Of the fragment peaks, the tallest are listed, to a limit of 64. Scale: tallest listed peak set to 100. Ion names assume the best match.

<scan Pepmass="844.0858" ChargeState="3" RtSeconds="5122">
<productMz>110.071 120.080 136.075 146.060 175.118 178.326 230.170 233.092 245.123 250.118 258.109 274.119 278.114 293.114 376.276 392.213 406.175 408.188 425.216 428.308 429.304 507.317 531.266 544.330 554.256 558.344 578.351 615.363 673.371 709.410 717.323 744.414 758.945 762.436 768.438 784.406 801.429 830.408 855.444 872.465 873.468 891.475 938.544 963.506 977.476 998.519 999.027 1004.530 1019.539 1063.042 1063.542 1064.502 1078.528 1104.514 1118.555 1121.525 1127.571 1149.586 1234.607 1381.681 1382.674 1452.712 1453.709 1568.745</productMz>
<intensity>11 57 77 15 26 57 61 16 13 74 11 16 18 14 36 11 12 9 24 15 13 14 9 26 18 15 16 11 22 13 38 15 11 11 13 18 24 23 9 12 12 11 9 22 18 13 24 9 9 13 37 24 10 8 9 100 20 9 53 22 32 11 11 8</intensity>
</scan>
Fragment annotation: [(175.118, "y1 +R"), (425.216, "y3 +YS"), (554.256, "y4 +E"), (717.323, "y5 +Y"), (830.408, "y6 +L"), (977.476, "y7 +F"), (1064.502, "y8 +S"), (1121.525, "y9 +G"), (1234.607, "y10 +L"), (1381.681, "y11 +F"), (1452.712, "y12 +A"), (998.519, "y15++ +AK[+229.1629]D"), (1063.042, "y16++ +E"), (278.114, "b2 +NY"), (406.175, "b3 +Q"), (963.506, "b6 +EAK[+229.1629]"), (1078.528, "b7 +D"), (1149.586, "b8 +A"), (245.123, "y2-NH3"), (408.188, "y3-NH3"), (1104.514, "y9-NH3"), (1118.555, "y17-NH3++"), (531.266, "b7-NH3++"), (250.118, "a2"), (258.109, "int(QE)"), (293.114, "int(YE)"), (429.304, "int(AK[+229.1629])"), (544.330, "int(AK[+229.1629]D)"), (558.344, "int(EAK[+229.1629])"), (615.363, "int(AK[+229.1629]DA)"), (673.371, "int(EAK[+229.1629]D)"), (120.080, "Imm-F"), (136.075, "Imm-Y"), (230.170, "cleaved tag"), (999.027, "y15++ 13C"), (1382.674, "y11 13C"), (1453.709, "y12 13C")]
Putative peptide: NYQEAK[+229.1629]DAFLGSFLYEYSR (confidence 99%)
PTMs: a TMT 6/10/11-plex tag on K6; Molecular formula: C114[13C]4H169N26[15N]O35; Precursor mass error: -0.9 ppm; Backbone bonds with an ion: 15 of 18; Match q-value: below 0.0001; Neutral mass: 2529.236 Da

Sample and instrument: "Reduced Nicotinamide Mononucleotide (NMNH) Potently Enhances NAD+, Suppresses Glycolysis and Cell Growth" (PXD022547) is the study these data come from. Organism(s): Homo sapiens. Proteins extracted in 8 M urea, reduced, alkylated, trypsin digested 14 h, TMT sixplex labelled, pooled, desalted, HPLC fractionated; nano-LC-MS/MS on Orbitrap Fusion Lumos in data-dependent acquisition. Sample conditions: material: cultured cells. Digestion: trypsin. Acquired on Orbitrap Fusion Lumos with HCD.